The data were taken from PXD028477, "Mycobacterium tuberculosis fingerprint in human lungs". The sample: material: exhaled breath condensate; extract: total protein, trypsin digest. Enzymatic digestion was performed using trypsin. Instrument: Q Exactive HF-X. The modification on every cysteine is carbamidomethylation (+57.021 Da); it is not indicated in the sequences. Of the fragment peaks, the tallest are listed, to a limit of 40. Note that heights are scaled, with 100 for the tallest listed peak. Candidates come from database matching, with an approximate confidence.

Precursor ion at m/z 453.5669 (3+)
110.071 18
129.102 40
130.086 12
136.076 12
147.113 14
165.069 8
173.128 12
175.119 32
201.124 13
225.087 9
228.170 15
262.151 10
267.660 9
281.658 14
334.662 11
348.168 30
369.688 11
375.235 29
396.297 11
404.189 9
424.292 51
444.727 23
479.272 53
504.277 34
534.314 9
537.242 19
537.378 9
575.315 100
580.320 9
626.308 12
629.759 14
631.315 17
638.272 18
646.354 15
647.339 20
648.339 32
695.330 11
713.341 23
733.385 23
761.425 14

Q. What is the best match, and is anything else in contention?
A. RPPAGM[+15.9949]SAAELSR (almost certain)

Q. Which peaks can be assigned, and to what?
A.
mz,ion
173.128,internal LS-28
175.119,y1
201.124,internal LS
262.151,y2
348.168,b7-18^2+
375.235,y3
479.272,b5
504.277,y4
575.315,y5
626.308,b6
646.354,y6
695.330,b7-18
713.341,b7
733.385,y7

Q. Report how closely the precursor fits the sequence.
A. +1.2 ppm, based on a calculated m/z of 453.5664.

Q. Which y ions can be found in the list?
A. y1, y2, y3, y4, y5, y6 and y7.

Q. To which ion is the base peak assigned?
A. The identity of the m/z 575.315 peak is y5: the last 5 residues (AELSR), charge 1+.

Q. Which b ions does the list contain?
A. b5, b6 and b7.